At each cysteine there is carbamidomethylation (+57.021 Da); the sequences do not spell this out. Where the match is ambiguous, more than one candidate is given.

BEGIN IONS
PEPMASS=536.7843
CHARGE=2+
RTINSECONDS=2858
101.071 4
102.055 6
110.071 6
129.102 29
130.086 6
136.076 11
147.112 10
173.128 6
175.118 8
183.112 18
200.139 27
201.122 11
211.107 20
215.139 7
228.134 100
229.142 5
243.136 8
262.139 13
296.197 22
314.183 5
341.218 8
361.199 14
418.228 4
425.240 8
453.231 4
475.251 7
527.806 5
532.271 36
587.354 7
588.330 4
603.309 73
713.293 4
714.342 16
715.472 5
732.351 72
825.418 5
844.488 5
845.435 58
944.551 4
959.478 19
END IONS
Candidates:
1. LNIEAGGGVDK, probability 0.99
Elemental formula: C45H77N13O17; Error: -1.9 ppm; Share of listed intensity explained: 77%; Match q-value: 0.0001; Order taken from the database: G8-V9
Matched peaks:
147.112 → y1
262.139 → y2
418.228 → y4
475.251 → y5
532.271 → y6
603.309 → y7
732.351 → y8
845.435 → y9
959.478 → y10
228.134 → b2
341.218 → b3
129.102 → y1-H2O
130.086 → y1-NH3
714.342 → y8-H2O
211.107 → b2-NH3
453.231 → b4-NH3
200.139 → a2
215.139 → int(IE-CO)
243.136 → int(IE)
102.055 → imm. E

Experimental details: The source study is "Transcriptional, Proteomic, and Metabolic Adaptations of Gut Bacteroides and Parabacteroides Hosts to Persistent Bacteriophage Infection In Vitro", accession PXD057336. Enzymatic digestion was performed using trypsin. The instrument was Orbitrap Exploris 480, and the fragmentation method was HCD.